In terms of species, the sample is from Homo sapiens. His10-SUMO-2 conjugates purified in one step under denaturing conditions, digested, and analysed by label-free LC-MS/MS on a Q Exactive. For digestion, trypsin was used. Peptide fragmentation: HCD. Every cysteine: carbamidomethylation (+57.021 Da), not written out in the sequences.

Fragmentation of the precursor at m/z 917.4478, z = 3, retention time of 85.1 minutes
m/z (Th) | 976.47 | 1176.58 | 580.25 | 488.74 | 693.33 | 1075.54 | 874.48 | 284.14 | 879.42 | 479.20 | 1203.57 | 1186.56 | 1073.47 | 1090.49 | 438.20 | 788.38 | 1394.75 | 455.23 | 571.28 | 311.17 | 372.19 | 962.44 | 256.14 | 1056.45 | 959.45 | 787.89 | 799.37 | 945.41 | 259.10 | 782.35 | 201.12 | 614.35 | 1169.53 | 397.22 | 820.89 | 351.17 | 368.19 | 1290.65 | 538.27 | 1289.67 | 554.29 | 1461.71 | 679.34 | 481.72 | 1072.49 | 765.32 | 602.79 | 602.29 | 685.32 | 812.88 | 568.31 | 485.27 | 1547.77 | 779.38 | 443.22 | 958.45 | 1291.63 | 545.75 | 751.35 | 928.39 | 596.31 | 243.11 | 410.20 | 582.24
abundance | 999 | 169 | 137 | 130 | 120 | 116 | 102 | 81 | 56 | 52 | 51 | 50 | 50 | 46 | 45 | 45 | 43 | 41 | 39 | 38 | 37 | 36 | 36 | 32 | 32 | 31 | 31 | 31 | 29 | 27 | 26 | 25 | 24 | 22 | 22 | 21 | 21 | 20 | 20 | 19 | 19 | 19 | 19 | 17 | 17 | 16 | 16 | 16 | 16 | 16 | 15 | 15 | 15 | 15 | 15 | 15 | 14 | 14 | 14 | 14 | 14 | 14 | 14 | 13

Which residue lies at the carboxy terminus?
Arginine (R).

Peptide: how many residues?
Residues: 24.

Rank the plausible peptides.
LSQNQNNYQISGNLTVPWITGCSR
Est. probability: 0.99

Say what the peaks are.
b2 at 201.12; int QN at 243.11; int PW-CO at 256.14; int SGN at 259.10; int PW at 284.14; b3-H2O at 311.17; int ISGN at 372.19; int PWI at 397.22; b4 at 443.22; y4 at 479.20; y8++ at 488.74; y9++ at 538.27; b5 at 571.28; y5 at 580.25; b6 at 685.32; y6 at 693.33; b7-NH3 at 782.35; b7 at 799.37; y7 at 879.42; b8-NH3 at 945.41; y8-H2O at 958.45; y8-NH3 at 959.45; b8 at 962.44; y8 at 976.47; b9-H2O at 1072.49; b9-NH3 at 1073.47; y9 at 1075.54; b9 at 1090.49; y10 at 1176.58; b10-NH3 at 1186.56; b10 at 1203.57; y11 at 1289.67; y14 at 1547.77

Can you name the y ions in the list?
y4, y5, y6, y7, y8, y9, y10, y11 and y14.

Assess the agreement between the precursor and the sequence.
The expected m/z is 917.4487, making the error -1.0 ppm.

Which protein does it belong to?
Highly divergent homeobox (HDX, Q7Z353), residues 409 to 432.